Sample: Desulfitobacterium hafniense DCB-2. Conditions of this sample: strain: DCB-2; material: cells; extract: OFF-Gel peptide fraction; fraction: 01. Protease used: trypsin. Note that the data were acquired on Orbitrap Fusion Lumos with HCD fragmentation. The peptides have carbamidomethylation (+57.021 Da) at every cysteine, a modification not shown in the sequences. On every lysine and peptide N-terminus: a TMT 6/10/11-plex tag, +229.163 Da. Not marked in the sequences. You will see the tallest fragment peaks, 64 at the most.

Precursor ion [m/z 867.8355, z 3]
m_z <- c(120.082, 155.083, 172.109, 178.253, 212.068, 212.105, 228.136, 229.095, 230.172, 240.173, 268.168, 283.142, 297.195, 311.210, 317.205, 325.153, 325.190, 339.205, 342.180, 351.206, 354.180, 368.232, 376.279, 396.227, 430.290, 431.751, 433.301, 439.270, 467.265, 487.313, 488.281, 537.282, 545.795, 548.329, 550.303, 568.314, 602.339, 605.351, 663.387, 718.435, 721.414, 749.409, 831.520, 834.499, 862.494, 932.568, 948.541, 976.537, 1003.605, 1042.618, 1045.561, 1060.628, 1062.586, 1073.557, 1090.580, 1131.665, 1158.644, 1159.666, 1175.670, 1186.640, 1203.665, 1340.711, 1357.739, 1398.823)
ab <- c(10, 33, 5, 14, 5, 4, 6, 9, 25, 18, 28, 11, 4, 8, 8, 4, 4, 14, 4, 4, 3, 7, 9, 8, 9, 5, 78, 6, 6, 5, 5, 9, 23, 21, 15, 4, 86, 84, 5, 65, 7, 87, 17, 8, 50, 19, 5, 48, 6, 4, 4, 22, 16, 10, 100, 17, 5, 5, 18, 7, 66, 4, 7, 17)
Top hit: SLGDFLNNLPGIAGATILGDGK
Estimated confidence: 0.99
Calculated monoisotopic mass: 2600.4579 Da
Share of listed intensity explained: 86%
Bonds covered: 20 of 21
Protein match: Chemotaxis protein CheA (Dhaf_4155, B8FTS1)
Taxon: Desulfitobacterium hafniense
Precursor neutral mass: 2600.485 Da
Order not shown by the fragments: P10-G11
Annotation:
- 1090.580: b8
- 749.409: b5
- 602.339: b4
- 605.351: y4
- 433.301: y2
- 1203.665: b9
- 718.435: y5
- 862.494: b6
- 976.537: b7
- 155.083: PG internal
- 268.168: LPG internal
- 230.172: whole tag
- 1060.628: y9
- 548.329: y3
- 932.568: y7
- 1175.670: a9
- 831.520: y6
- 1398.823: y13
- 1131.665: y10
- 1062.586: a8
- 339.205: PGIA internal
- 1073.557: b8-NH3
- 120.082: F immonium
- 229.095: NN internal
- 376.279: y1
- 430.290: b2
- 317.205: b1
- 396.227: PGIAG internal
- 834.499: a6
- 1357.739: b11
- 721.414: a5
- 1186.640: b9-NH3
- 467.265: PGIAGA internal
- 228.136: LN internal
- 1003.605: y8
- 487.313: b3
- 948.541: a7
- 342.180: LNN internal
- 1042.618: y9-H2O
- 351.206: y5-NH3 2+
- 1340.711: b11-NH3
- 325.190: NLP internal